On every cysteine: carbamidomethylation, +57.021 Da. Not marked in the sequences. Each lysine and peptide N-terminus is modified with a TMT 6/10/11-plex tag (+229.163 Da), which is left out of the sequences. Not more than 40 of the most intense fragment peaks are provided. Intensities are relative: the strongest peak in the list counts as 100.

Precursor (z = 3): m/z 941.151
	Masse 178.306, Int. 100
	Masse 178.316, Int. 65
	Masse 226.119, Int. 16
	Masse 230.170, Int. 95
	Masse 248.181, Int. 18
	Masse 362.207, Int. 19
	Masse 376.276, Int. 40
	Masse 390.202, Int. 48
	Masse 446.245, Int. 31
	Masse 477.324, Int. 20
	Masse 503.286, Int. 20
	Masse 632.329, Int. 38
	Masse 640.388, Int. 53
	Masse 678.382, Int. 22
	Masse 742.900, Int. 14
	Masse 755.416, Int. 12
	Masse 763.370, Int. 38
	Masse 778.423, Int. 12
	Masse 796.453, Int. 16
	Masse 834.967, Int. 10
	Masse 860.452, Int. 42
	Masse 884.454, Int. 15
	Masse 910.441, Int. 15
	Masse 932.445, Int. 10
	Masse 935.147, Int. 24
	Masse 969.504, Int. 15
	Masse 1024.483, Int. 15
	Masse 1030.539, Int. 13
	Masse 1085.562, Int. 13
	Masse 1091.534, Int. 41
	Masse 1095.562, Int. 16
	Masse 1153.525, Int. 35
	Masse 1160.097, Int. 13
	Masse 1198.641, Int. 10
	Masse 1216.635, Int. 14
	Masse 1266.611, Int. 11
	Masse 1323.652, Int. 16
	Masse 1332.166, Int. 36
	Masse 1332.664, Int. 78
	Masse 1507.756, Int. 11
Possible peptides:
- CIEMFNEIAENKEDYTK (confidence 99%)
Formula: C115[13C]12H200N25[15N]3O39S2; Matched intensity: 57%; Cleavages seen: 15 of 16; Order taken from the database: N11-K12
Annotated peaks: 230.170 [whole tag]; 362.207 [a1]; 376.276 [y1]; 390.202 [b1]; 477.324 [y2]; 503.286 [b2]; 632.329 [b3]; 640.388 [y3]; 678.382 [y7(2+)]; 742.900 [y8(2+)]; 755.416 [y4]; 763.370 [b4]; 778.423 [y9(2+)]; 834.967 [y10(2+)]; 884.454 [y5]; 910.441 [b5]; 935.147 [precursor-H2O(3+)]; 969.504 [b12(2+)]; 1024.483 [b6]; 1091.534 [b14(2+)]; 1095.562 [y14(2+)]; 1153.525 [b7]; 1216.635 [y16(2+)]; 1266.611 [b8]

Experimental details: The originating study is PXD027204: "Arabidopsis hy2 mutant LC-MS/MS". Species: Arabidopsis thaliana. Experimental condition: strain: Col-4; material: seedlings; genotype: wild type; medium: half-strength Murashige and Skoog, 1% sucrose, agar; fraction: 5. The digestion used trypsin. Acquisition details: instrument Orbitrap Fusion Lumos, fragmentation HCD.